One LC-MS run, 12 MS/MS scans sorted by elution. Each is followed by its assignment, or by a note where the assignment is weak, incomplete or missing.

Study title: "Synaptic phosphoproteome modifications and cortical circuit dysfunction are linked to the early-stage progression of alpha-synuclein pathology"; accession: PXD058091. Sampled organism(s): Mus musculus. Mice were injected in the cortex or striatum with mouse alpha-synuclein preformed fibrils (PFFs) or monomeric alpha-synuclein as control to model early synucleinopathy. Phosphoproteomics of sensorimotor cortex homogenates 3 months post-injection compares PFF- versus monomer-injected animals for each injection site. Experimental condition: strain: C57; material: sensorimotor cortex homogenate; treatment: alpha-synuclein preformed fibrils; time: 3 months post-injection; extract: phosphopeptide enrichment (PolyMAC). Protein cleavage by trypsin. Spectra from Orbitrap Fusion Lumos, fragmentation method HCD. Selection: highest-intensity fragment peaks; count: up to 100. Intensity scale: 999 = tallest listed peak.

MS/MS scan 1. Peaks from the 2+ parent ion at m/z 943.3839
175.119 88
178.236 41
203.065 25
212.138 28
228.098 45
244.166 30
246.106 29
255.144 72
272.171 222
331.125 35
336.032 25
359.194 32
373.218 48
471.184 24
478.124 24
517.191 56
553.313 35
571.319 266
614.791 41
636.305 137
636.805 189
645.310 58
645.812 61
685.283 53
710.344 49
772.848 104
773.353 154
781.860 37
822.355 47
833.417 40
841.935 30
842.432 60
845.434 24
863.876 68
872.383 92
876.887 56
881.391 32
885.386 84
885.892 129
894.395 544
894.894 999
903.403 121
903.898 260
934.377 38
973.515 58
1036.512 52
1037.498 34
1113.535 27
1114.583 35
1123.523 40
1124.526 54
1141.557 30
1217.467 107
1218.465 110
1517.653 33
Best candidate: AGDSADMSPC(+57.02)RS(+79.97)PTTPR
Chance of being right: 0.85
Other contenders: AGDSADMS(+79.97)PC(+57.02)RSPTTPR, 0.05
Localization is not certain.
Chemical formula: C70H117N24O31PS2
Share of listed intensity explained: 62%
Observed mass: 1884.753 Da
Labelled peaks under the best match: y1+ 175.119, y2-NH3+ 255.144, y2+ 272.171, b4+ 331.125, y3+ 373.218, b6+ 517.191, y5-H2O+ 553.313, y5+ 571.319, y11-H3PO4++ 636.305, y11-H3PO4++ isotope 636.805, y11++ 685.283, y14-H3PO4++ 772.848, y14-H3PO4++ isotope 773.353, precursor-H3PO4++ 894.395, precursor-H3PO4++ isotope 894.894, precursor-H2O++ 934.377, b12-H3PO4+ 1217.467, b12-H3PO4+ isotope 1218.465

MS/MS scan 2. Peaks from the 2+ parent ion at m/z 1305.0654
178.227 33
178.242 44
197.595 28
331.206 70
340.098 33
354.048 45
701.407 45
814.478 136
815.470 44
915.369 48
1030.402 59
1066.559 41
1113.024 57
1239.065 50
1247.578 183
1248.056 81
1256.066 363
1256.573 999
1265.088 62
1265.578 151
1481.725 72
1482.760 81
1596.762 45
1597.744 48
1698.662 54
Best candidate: TGES(+79.97)ARSEDDAASGEHDIQIEGVR
Chance of being right: 0.30
Other contenders: TGESARS(+79.97)EDDAASGEHDIQIEGVR, 0.30; T(+79.97)GESARSEDDAASGEHDIQIEGVR, 0.25
Localization is not certain.
Observed mass: 2608.116 Da
Labelled peaks under the best match: y3+ 331.206, y6+ 701.407, y7+ 814.478, b9-H3PO4+ 915.369, b10-H3PO4+ 1030.402, y9+ 1066.559, precursor-H3PO4++ 1256.066, precursor-H3PO4++ isotope 1256.573, y14+ 1481.725, y15+ 1596.762

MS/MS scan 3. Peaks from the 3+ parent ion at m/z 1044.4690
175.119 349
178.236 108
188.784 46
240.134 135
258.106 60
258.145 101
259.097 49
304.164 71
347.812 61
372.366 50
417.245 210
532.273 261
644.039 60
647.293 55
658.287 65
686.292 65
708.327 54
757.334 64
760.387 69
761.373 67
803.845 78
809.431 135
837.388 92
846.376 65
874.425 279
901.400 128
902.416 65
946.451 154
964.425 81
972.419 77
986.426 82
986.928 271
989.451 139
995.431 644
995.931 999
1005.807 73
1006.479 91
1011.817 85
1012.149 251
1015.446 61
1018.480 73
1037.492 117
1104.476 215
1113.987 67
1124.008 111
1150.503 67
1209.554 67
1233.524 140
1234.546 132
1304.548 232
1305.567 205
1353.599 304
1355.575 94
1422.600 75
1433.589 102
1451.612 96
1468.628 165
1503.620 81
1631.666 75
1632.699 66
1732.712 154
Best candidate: KTPEGRAS(+79.97)PALGSGHHDGSGDSLEMSSLDR
Chance of being right: 0.50
Other contenders: KT(+79.97)PEGRASPALGSGHHDGSGDSLEMSSLDR, 0.35
Localization is not certain.
Observed mass: 3130.385 Da
Labelled peaks under the best match: y1+ 175.119, int. LGS-H2O 240.134, int. LGS 258.145, y6+ 708.327, b8-H3PO4+ 809.431, y7+ 837.388, y19++ 972.419, precursor-H3PO4+++ 1011.817, precursor-H3PO4+++ isotope 1012.149, y9+ 1037.492, y22-NH3++ 1104.476, y11+ 1209.554, y13+ 1353.599, y28++ 1451.612, y14+ 1468.628

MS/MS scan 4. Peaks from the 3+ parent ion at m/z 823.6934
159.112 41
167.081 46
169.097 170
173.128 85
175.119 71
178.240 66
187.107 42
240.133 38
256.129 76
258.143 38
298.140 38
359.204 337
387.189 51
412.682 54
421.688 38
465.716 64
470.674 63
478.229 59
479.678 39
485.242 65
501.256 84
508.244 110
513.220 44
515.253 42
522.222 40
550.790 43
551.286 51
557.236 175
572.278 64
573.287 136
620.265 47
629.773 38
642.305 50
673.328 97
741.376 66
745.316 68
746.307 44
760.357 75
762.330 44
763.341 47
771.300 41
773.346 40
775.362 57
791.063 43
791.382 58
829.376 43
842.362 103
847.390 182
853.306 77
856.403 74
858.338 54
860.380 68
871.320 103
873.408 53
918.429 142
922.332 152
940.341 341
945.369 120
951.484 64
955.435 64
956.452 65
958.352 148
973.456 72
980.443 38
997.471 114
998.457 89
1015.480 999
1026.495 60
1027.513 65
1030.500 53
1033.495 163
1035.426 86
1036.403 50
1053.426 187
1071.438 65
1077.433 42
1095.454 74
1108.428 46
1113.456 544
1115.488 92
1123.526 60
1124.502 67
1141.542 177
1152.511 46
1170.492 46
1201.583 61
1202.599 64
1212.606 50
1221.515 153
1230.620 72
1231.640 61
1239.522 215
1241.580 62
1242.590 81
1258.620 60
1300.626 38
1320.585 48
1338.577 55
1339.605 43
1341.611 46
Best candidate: ETRTS(+79.97)SESIVSVPASSTSGS(+79.97)PSR
Chance of being right: 0.35
Other contenders: ET(+79.97)RTSSESIVSVPASSTSGS(+79.97)PSR, 0.20; ETRT(+79.97)SSESIVSVPASSTSGS(+79.97)PSR, 0.20; ETRTSS(+79.97)ESIVSVPASSTSGS(+79.97)PSR, 0.10
Localization is not certain.
Observed mass: 2468.058 Da
Labelled peaks under the best match: int. VS-CO 159.112, int. PA 169.097, y1+ 175.119, int. VS 187.107, int. PAS 256.129, y3+ 359.204, b8-H2O++ 470.674, b8++ 479.678, y5-H3PO4+ 485.242, y11-H3PO4++ 508.244, y11++ 557.236, y6-H3PO4+ 572.278, b11-H2O++ 620.265, y7-H3PO4+ 673.328, y8-H3PO4+ 760.357, y7+ 771.300, b7-H3PO4+ 773.346, y9-H3PO4+ 847.390, b7-H2O+ 853.306, y8+ 858.338, b8-H3PO4+ 860.380, b7+ 871.320, y10-H3PO4+ 918.429, b8-H2O+ 940.341, y9+ 945.369, b8+ 958.352, b9-H3PO4+ 973.456, y11-H3PO4+ 1015.480, b9-H2O+ 1053.426, b9+ 1071.438, y11-H2O+ 1095.454, y11+ 1113.456, b10+ 1170.492, y13-H3PO4+ 1201.583, b11-H2O+ 1239.522, b12-H3PO4+ 1258.620

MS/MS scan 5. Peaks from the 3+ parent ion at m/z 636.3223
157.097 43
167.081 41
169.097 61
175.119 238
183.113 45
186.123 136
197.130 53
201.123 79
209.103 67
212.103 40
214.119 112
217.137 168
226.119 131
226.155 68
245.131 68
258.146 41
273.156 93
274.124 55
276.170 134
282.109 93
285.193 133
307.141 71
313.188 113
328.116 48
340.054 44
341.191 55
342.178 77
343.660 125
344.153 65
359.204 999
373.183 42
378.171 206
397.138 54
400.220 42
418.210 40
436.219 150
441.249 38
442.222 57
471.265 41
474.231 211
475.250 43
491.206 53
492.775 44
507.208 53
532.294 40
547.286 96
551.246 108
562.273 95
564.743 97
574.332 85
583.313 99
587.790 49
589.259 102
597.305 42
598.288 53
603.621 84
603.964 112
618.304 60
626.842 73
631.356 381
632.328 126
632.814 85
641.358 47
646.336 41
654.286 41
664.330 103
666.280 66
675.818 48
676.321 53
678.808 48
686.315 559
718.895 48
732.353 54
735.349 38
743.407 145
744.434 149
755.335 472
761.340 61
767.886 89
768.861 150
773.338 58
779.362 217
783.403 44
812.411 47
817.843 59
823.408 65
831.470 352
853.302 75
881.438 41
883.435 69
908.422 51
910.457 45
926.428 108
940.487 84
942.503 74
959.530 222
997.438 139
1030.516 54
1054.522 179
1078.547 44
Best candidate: MLQALSPKQS(+79.97)PVSSPTR
Chance of being right: 0.90
Chemical formula: C78H136N23O28PS
Share of listed intensity explained: 15%
Observed mass: 1905.945 Da
Labelled peaks: y1+ 175.119, a2+ 217.137, b2+ 245.131, y2+ 276.170, b3+ 373.183, y5+ 547.286, y11-H3PO4++ 583.313, y12-H3PO4++ 626.842, y12++ 675.818, y12++ isotope 676.321, b14-H3PO4++ 718.895, y13++ 732.353, y7+ 743.407, b14++ 767.886, y8-H3PO4+ 812.411, y15-NH3++ 823.408, y9-H3PO4+ 940.487
Likely co-fragmented peptide: VGGVQSLGGTGALR (2+), giving b2+ 157.097, b3+ 214.119, b4+ 313.188, y6+ 574.332, b7+ 641.358, y8+ 744.434, y9+ 831.470, y10+ 959.530

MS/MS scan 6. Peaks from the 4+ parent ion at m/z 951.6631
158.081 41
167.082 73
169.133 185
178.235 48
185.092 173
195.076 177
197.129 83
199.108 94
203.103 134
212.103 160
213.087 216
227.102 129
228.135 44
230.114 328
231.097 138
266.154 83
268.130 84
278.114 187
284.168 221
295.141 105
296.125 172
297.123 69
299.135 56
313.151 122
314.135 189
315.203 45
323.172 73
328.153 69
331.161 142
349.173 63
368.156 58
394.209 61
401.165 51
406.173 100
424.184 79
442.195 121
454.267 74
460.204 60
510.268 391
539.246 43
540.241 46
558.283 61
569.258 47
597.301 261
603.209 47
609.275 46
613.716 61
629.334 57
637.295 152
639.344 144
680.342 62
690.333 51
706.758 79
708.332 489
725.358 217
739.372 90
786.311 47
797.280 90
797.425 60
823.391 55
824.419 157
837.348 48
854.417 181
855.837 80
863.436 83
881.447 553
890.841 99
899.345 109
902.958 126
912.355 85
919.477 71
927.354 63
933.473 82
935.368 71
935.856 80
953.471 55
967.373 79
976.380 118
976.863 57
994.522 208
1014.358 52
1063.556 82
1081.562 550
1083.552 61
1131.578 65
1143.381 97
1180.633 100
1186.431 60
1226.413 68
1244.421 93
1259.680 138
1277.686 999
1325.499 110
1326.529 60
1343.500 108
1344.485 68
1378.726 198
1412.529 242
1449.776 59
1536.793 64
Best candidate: ETTQPETC(+57.02)DGHGC(+57.02)ETVS(+79.97)PSNSATPVSLGVQSPEHK
Chance of being right: 0.60
Other contenders: ETTQPETC(+57.02)DGHGC(+57.02)ET(+79.97)VSPSNSATPVSLGVQSPEHK, 0.10; ETTQPET(+79.97)C(+57.02)DGHGC(+57.02)ETVSPSNSATPVSLGVQSPEHK, 0.10; ETTQPETC(+57.02)DGHGC(+57.02)ETVSPS(+79.97)NSATPVSLGVQSPEHK, 0.05
Localization is not certain.
Observed mass: 3802.623 Da
Labelled peaks under the best match: int. PS-H2O 167.082, int. PV-CO 169.133, int. PS 185.092, int. PV 197.129, int. TP 199.108, a2+ 203.103, int. TQ-H2O 212.103, b2-H2O+ 213.087, int. PE 227.102, int. VQ 228.135, int. TQ 230.114, b2+ 231.097, y2+ 284.168, int. QSP-H2O 295.141, int. PSN 299.135, int. QSP 313.151, b3-H2O+ 314.135, int. TTQ 331.161, y11+++ 394.209, b4-H2O+ 442.195, int. PVSLG 454.267, b4+ 460.204, y4+ 510.268, b5-H2O+ 539.246, y5+ 597.301, int. PETC(+57.02)D 603.209, y12++ 639.344, y6-NH3+ 708.332, y6+ 725.358, y7+ 824.419, y8-H2O+ 863.436, y8+ 881.447, y9+ 994.522, y10-H2O+ 1063.556, y10+ 1081.562, y11+ 1180.633, y12-H2O+ 1259.680, y12+ 1277.686, y13+ 1378.726, y14+ 1449.776, y15+ 1536.793

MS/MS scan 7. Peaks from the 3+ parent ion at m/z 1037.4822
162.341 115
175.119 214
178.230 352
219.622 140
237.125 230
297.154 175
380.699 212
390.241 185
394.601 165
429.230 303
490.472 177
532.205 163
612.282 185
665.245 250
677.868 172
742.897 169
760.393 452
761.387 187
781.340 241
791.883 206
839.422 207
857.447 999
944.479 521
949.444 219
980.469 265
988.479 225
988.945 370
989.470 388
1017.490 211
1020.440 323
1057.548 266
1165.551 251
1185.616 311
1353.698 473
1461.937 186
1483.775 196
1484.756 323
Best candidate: TSTYDNVPTS(+79.97)PQSQGNPAGALSPPASDSKR
Chance of being right: 0.65
Other contenders: TSTYDNVPTSPQS(+79.97)QGNPAGALSPPASDSKR, 0.20
Localization is not certain.
Observed mass: 3109.425 Da
Labelled peaks under the best match: y1+ 175.119, int. PAGA 297.154, y7++ 380.699, y3+ 390.241, y8++ 429.230, b6-NH3+ 665.245, y7+ 760.393, b7+ 781.340, y8-H2O+ 839.422, y8+ 857.447, y9+ 944.479, y21-H3PO4++ 1017.490, y10+ 1057.548, y23++ 1165.551, y12+ 1185.616, y14+ 1353.698

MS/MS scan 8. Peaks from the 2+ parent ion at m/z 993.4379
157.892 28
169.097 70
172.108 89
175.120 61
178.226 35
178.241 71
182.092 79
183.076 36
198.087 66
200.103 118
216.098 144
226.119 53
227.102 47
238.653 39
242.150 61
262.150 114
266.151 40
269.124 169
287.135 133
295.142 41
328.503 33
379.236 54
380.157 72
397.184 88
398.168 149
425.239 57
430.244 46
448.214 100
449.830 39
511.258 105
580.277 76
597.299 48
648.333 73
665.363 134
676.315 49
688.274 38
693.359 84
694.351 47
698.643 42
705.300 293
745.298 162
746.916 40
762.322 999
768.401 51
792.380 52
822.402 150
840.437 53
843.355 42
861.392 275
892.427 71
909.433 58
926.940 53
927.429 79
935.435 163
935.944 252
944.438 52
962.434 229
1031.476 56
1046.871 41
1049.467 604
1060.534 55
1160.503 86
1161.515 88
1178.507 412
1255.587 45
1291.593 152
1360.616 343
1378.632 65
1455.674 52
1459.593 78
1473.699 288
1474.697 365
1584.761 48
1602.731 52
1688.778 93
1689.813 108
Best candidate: QASQLS(+79.97)LESTVGPC(+57.02)GERS
Chance of being right: 0.99
Chemical formula: C76H129N24O34PS
Share of listed intensity explained: 66%
Observed mass: 1984.861 Da
Labelled peaks: a2+ 172.108, b2-H2O+ 182.092, b2-NH3+ 183.076, int. SQ-H2O 198.087, b2+ 200.103, int. SQ 216.098, int. QL 242.150, y2+ 262.150, b3-H2O+ 269.124, b3+ 287.135, b4-H2O+ 397.184, b4-NH3+ 398.168, y4+ 448.214, b6-H3PO4+ 597.299, y6-NH3+ 688.274, y6+ 705.300, y7-NH3+ 745.298, y7+ 762.322, y8+ 861.392, precursor-H3PO4++ 944.438, y9+ 962.434, y10+ 1049.467, y11-H2O+ 1160.503, y11-H2O+ isotope 1161.515, y11+ 1178.507, y12+ 1291.593, b13-H2O+ 1360.616, b13+ 1378.632, y14-H3PO4+ 1473.699, y14-H3PO4+ isotope 1474.697, y16-H3PO4+ 1688.778

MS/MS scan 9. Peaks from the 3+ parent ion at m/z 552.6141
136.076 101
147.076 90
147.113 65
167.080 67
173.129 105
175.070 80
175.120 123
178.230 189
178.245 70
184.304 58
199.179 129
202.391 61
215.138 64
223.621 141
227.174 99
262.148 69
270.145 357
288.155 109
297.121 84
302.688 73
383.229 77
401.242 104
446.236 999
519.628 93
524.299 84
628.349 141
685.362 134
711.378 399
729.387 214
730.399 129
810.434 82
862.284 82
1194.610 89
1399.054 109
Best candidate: SSLLLDTVTS(+79.97)IPSSR
Chance of being right: 0.90
Other contenders: SSLLLDTVT(+79.97)SIPSSR, 0.05
Localization is not certain.
Chemical formula: C67H119N18O28P
Share of listed intensity explained: 59%
Observed mass: 1654.820 Da
Labelled peaks under the best match: a2+ 147.076, b2+ 175.070, y1+ 175.120, int. LL-CO 199.179, y4++ 223.621, int. LL 227.174, y2+ 262.148, b3-H2O+ 270.145, b3+ 288.155, b4-H2O+ 383.229, b4+ 401.242, y4+ 446.236, y6-H3PO4+ 628.349, y7-H3PO4+ 729.387, b7+ 730.399

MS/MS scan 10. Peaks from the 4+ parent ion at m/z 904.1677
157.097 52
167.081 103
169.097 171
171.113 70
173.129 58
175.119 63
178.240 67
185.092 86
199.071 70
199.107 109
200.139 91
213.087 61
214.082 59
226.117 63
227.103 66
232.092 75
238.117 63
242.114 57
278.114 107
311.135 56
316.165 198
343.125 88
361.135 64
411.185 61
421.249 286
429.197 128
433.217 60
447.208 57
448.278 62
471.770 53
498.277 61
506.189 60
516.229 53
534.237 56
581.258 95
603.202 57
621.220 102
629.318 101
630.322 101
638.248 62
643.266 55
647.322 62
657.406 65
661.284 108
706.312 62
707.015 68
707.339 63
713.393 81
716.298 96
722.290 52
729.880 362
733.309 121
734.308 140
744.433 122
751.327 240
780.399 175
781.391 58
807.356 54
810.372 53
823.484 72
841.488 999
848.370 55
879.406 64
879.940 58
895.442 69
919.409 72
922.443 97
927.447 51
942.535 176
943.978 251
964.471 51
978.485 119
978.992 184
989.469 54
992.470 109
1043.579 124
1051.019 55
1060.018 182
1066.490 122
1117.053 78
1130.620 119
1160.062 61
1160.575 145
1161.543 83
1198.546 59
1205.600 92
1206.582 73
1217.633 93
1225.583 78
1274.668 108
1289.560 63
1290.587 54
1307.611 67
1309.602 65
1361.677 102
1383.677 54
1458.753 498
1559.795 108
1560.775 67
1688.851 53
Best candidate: SGSEYNLPAFMSLYS(+79.97)PTETPSGSSTTPSSGRPLK
Chance of being right: 0.99
Chemical formula: C153H238N39O58PS
Share of listed intensity explained: 68%
Observed mass: 3612.642 Da
Labelled peaks: int. PS-CO 157.097, int. PS-H2O 167.081, int. PA 169.097, int. PT-CO 171.113, int. PS 185.092, int. PT 199.107, b3-H2O+ 214.082, b3+ 232.092, int. PSG 242.114, int. YN 278.114, int. PAF 316.165, b4-H2O+ 343.125, b4+ 361.135, y8++ 421.249, int. PTET 429.197, int. PAFM 447.208, y9++ 471.770, b5-H2O+ 506.189, int. PAFMS 534.237, b6-NH3+ 621.220, y13-NH3++ 629.318, b6+ 638.248, int. PAFMSL 647.322, y6+ 657.406, y15++ 729.880, b7-H2O+ 733.309, b7-NH3+ 734.308, y7+ 744.433, b7+ 751.327, y16++ 780.399, y8-H2O+ 823.484, y8+ 841.488, b8+ 848.370, y18++ 895.442, b9+ 919.409, y9+ 942.535, y19++ 943.978, y20-H3PO4++ 978.485, y20-H3PO4++ isotope 978.992, y10+ 1043.579, y21-H3PO4++ 1060.018, b10+ 1066.490, y11+ 1130.620, y23-H3PO4++ 1160.062, y12+ 1217.633, y24-H3PO4++ 1225.583, y13+ 1274.668, y14+ 1361.677, y15+ 1458.753, y16+ 1559.795, y17+ 1688.851

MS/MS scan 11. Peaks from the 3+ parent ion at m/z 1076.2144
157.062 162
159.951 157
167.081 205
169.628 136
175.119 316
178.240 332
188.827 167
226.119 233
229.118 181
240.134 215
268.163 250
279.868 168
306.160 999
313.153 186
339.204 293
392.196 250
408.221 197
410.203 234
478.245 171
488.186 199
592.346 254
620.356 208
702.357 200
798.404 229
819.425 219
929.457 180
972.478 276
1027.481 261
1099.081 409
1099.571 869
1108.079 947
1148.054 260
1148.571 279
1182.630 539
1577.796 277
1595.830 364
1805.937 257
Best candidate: VLGSVEFSLPPS(+79.97)QPLPAGTSPIHTSLLDMR
Chance of being right: 0.70
Other contenders: VLGS(+79.97)VEFSLPPSQPLPAGTSPIHTSLLDMR, 0.05; VLGSVEFS(+79.97)LPPSQPLPAGTSPIHTSLLDMR, 0.05
Localization is not certain.
Observed mass: 3225.621 Da
Labelled peaks under the best match: y1+ 175.119, int. QP 226.119, int. VE 229.118, y2+ 306.160, b4-H2O+ 339.204, y8-NH3++ 478.245, y15++ 798.404, b8+ 819.425, y8+ 972.478, y21-H3PO4++ 1099.081, y21++ 1148.054, y10+ 1182.630, y15-H2O+ 1577.796, y15+ 1595.830, y17+ 1805.937

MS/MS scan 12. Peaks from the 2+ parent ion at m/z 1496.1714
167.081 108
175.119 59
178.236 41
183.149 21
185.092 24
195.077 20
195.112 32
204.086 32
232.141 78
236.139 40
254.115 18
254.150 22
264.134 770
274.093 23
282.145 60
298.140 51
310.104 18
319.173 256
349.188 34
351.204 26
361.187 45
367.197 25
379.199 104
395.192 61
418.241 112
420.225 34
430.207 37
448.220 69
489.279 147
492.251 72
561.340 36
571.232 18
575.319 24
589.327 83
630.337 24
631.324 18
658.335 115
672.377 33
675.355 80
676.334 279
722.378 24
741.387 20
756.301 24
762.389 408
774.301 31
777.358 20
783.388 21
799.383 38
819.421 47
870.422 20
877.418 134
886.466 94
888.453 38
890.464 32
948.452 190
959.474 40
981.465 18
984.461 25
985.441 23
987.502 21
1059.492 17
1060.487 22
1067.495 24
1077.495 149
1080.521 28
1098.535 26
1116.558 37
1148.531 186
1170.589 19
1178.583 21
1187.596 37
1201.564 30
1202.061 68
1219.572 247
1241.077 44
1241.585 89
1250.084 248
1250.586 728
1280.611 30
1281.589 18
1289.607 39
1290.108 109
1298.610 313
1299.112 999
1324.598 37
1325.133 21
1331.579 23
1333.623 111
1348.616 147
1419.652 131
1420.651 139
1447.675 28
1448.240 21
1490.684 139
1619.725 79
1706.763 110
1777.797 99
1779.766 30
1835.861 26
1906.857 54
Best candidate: LDS(+79.97)PPPSPITEASEAAEAAEADSWAVSGR
Chance of being right: 0.85
Other contenders: LDSPPPS(+79.97)PITEASEAAEAAEADSWAVSGR, 0.15
Localization is not certain.
Chemical formula: C124H192N33O51P
Share of listed intensity explained: 64%
Observed mass: 2990.328 Da
Labelled peaks under the best match: int. PS-H2O 167.081, y1+ 175.119, int. PS 185.092, int. PP 195.112, y2+ 232.141, int. PPS-H2O 264.134, int. PPS 282.145, b3-H3PO4+ 298.140, y3+ 319.173, int. PPPS 379.199, b4-H3PO4+ 395.192, y4+ 418.241, y5+ 489.279, b5-H3PO4+ 492.251, y6-NH3+ 658.335, y6+ 675.355, b7-H3PO4+ 676.334, b7-H2O+ 756.301, y7+ 762.389, b7+ 774.301, y8+ 877.418, b9-H3PO4+ 886.466, y9+ 948.452, y10-H2O+ 1059.492, y10-H2O+ isotope 1060.487, y10+ 1077.495, b11-H3PO4+ 1116.558, y11+ 1148.531, b12-H3PO4+ 1187.596, y24++ 1201.564, y24++ isotope 1202.061, y12+ 1219.572, y25-H2O++ 1241.077, y25-NH3++ 1241.585, y25++ 1250.084, y26-H2O++ 1289.607, y26-NH3++ 1290.108, y26++ 1298.610, y13-NH3+ 1331.579, y13+ 1348.616, y14+ 1419.652, y14+ isotope 1420.651, y15+ 1490.684, y16+ 1619.725, y17+ 1706.763, y18+ 1777.797, y19+ 1906.857